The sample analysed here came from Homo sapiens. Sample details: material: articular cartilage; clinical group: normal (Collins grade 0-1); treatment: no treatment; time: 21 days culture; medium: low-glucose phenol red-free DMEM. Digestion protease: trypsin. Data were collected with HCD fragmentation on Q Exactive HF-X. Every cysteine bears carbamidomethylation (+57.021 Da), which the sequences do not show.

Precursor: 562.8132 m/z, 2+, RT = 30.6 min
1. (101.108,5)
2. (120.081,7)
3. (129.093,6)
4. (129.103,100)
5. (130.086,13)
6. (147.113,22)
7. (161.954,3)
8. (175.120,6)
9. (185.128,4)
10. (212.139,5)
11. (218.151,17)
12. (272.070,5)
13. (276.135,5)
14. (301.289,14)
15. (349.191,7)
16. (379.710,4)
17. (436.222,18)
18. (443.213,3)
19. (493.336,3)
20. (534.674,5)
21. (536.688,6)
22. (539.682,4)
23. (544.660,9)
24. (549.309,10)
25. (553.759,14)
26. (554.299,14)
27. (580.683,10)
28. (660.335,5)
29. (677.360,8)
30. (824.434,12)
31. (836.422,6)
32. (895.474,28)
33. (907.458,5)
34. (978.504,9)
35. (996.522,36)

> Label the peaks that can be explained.
- 147.113: y1 +K
- 218.151: y2 +A
- 349.191: y3 +M
- 436.222: y4 +S
- 549.309: y5 +I
- 677.360: y6 +Q
- 824.434: y7 +F
- 895.474: y8 +A
- 996.522: y9 +T
- 907.458: b8
- 978.504: b9 +A
- 129.103: y1-H2O
- 130.086: y1-NH3
- 660.335: y6-NH3
- 212.139: b2-H2O
- 379.710: b7-H2O++
- 101.108: a1
- 554.299: p-NH3++
- 276.135: int. FQ
- 120.081: imm(F)

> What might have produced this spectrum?
KTAFQISMAK [confident, 99%]

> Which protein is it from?
Cartilage intermediate layer protein 1 (CILP, O75339), residues 871 to 880.

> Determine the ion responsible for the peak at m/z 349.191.
Ion: y3. m/z: 349.191. Corresponds to the last 3 residues (MAK), charge 1+.

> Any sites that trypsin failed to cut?
1, after K1.